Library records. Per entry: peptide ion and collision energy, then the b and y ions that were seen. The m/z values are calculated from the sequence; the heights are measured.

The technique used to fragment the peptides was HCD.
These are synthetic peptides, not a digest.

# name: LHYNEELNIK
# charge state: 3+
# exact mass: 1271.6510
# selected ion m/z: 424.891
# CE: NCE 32
# ProductMz | rel. int. | ion
147.113 | 0.400 | y1
244.166 | 0.050 | y4^2+
251.150 | 1.000 | b2
260.197 | 0.410 | y2
264.632 | 0.020 | b4^2+
374.240 | 0.540 | y3
414.214 | 0.470 | b3
487.324 | 0.840 | y4
528.257 | 0.300 | b4
616.366 | 0.230 | y5
657.299 | 0.260 | b5
745.409 | 0.020 | y6
786.342 | 0.060 | b6

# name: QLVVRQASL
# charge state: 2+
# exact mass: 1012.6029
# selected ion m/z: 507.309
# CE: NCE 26
# ProductMz | rel. int. | ion
132.102 | 0.200 | y1
219.134 | 0.360 | y2
242.150 | 0.280 | b2
341.218 | 0.120 | b3
386.737 | 0.080 | y7^2+
398.245 | 0.040 | b7^2+
441.761 | 0.120 | b8^2+
574.331 | 0.400 | y5
596.388 | 0.040 | b5
673.399 | 0.640 | y6
772.468 | 1.000 | y7
795.484 | 0.120 | b7
882.516 | 0.040 | b8
885.552 | 0.080 | y8

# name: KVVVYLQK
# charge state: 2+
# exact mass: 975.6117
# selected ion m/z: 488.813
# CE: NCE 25
# ProductMz | rel. int. | ion
147.113 | 0.143 | y1
228.171 | 0.156 | b2
275.171 | 0.091 | y2
327.239 | 0.078 | b3
426.307 | 0.065 | b4
551.319 | 0.169 | y4
589.371 | 0.065 | b5
650.387 | 0.273 | y5
702.455 | 0.078 | b6
749.456 | 1.000 | y6
830.513 | 0.091 | b7
848.524 | 0.558 | y7

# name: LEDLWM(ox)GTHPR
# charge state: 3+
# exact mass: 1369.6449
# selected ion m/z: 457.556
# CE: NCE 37
# ProductMz | rel. int. | ion
175.119 | 0.460 | y1
243.134 | 0.250 | b2
272.172 | 0.880 | y2
284.154 | 0.020 | y5^2+
357.671 | 0.060 | y6^2+
358.161 | 0.210 | b3
409.231 | 0.190 | y3
450.711 | 0.060 | y7^2+
510.278 | 0.110 | y4
567.300 | 1.000 | y5
714.335 | 0.330 | y6
900.414 | 0.090 | y7

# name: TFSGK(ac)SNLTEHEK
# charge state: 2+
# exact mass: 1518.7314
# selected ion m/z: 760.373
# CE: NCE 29
# ProductMz | rel. int. | ion
147.113 | 0.040 | y1
249.123 | 0.400 | b2
276.155 | 0.090 | y2
336.155 | 0.080 | b3
413.214 | 0.270 | y3
542.257 | 0.140 | y4
563.282 | 0.070 | b5
564.288 | 0.120 | y9^2+
592.799 | 0.250 | y10^2+
636.315 | 1.000 | y11^2+
643.305 | 0.330 | y5
709.849 | 0.190 | y12^2+
756.389 | 0.120 | y6
870.432 | 0.250 | y7
957.464 | 0.850 | y8
1127.569 | 0.150 | y9
1184.591 | 0.350 | y10
1244.591 | 0.040 | b11
1271.623 | 0.980 | y11

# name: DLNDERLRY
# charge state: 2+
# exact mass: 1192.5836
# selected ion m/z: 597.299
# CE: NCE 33
# ProductMz | rel. int. | ion
182.081 | 0.510 | y1
229.118 | 0.160 | b2
304.187 | 0.160 | y4^2+
338.182 | 0.060 | y2
368.709 | 0.900 | y5^2+
426.222 | 0.050 | y6^2+
451.266 | 0.110 | y3
483.244 | 0.110 | y7^2+
506.762 | 0.220 | b8^2+
539.786 | 1.000 | y8^2+
743.332 | 0.080 | b6
856.416 | 0.080 | b7
965.480 | 0.100 | y7

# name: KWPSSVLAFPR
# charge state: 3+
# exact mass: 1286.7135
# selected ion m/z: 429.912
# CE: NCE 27
# ProductMz | rel. int. | ion
175.119 | 0.080 | y1
210.124 | 0.020 | y3^2+
272.172 | 0.190 | y2
302.184 | 0.050 | y5^2+
315.182 | 0.030 | b2
399.729 | 0.010 | b7^2+
419.240 | 0.440 | y3
490.277 | 1.000 | y4
499.266 | 0.020 | b4
586.298 | 0.250 | b5
603.361 | 0.570 | y5
685.367 | 0.420 | b6
702.430 | 0.020 | y6
798.451 | 0.060 | b7
869.488 | 0.020 | b8